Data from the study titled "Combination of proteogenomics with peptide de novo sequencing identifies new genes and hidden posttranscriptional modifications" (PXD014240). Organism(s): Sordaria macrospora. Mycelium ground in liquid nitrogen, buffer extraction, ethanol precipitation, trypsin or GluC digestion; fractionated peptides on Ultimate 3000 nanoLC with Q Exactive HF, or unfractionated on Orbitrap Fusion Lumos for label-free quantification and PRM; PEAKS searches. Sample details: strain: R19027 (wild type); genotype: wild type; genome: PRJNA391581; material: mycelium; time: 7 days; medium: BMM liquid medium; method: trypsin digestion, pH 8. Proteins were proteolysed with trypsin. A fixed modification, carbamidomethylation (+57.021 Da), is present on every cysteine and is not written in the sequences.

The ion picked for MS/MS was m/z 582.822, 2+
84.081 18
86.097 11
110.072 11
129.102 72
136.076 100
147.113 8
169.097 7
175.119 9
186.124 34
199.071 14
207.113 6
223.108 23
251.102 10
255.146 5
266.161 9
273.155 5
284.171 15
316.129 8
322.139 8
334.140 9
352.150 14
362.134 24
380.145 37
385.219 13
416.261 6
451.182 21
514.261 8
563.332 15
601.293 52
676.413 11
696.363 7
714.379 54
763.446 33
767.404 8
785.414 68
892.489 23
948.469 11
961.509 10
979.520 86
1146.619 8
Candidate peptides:
#1 GKSESLFLQR (confidence 0.99)
PTMs: none; Share of listed intensity explained: 31%; Bonds covered: 7 of 9; From protein: Large ribosomal subunit protein eL24-related N-terminal domain-containing protein (SMACR_02879, A0A8S8ZWC4); Precursor neutral mass: 1163.629 Da; Stretches of unproven order: G1-K2, L8-Q9
Fragment ions: 84.081 is K-NH3 immonium | 86.097 is L/I immonium | 169.097 is b2-NH3 | 175.119 is y1 | 186.124 is b2 | 255.146 is b3-H2O | 273.155 is b3 | 416.261 is y3 | 563.332 is y4 | 676.413 is y5 | 763.446 is y6 | 892.489 is y7 | 961.509 is y8-H2O | 979.520 is y8